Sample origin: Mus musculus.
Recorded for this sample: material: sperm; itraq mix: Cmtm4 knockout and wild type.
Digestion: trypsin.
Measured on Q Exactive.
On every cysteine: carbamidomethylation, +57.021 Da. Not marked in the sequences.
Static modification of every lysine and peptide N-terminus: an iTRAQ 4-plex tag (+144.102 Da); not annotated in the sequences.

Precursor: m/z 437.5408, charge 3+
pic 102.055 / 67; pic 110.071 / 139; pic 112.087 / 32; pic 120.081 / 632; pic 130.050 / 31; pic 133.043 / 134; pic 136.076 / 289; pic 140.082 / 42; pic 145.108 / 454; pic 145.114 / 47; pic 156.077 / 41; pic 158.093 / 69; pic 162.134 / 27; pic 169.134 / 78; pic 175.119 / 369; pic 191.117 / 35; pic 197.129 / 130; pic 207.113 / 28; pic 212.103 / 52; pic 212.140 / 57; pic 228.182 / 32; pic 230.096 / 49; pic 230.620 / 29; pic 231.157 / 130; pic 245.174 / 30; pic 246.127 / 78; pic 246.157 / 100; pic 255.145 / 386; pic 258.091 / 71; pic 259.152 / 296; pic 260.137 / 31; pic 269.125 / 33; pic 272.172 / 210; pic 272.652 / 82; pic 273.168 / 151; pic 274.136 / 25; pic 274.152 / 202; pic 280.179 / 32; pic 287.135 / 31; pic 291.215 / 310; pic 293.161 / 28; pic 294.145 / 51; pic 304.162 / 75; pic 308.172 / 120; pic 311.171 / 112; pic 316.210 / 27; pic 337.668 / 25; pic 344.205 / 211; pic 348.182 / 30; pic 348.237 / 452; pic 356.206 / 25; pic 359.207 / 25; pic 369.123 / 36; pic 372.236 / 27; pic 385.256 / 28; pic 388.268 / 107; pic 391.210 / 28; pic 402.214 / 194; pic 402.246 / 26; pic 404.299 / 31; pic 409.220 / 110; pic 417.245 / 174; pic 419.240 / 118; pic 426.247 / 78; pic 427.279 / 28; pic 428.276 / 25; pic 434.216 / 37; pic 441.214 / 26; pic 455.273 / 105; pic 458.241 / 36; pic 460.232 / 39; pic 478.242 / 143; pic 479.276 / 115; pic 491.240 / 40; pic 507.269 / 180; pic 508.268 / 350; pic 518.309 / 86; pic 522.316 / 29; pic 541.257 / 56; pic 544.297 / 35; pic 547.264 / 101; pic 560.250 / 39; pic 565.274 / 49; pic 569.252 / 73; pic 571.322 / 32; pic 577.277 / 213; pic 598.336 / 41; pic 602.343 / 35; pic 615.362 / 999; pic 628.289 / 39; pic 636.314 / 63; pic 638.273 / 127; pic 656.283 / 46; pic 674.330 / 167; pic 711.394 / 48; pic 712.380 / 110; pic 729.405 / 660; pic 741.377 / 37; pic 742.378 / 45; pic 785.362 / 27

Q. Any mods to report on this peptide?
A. No, none to report.

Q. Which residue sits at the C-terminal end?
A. K = lysine.

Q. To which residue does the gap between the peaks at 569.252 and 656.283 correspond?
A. A gap of 87.031 fits serine (S), residue mass 87.032.

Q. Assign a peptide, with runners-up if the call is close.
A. YTCSFCGK (high)

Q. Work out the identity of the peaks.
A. 291.215 y1, 348.237 y2, 508.268 y3, 308.172 b1, 409.220 b2, 569.252 b3, 656.283 b4, 491.240 y3-17, 246.127 y3-17^2, 391.210 b2-18, 638.273 b4-18, 280.179 a1, 541.257 a3, 628.289 a4, 120.081 F immonium, 133.043 C(cam) immonium, 136.076 Y immonium, 145.108 intact tag

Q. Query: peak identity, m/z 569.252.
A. The m/z 569.252 peak is b3, meaning the first 3 residues (YTC), charge 1+.

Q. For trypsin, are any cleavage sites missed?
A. No, none.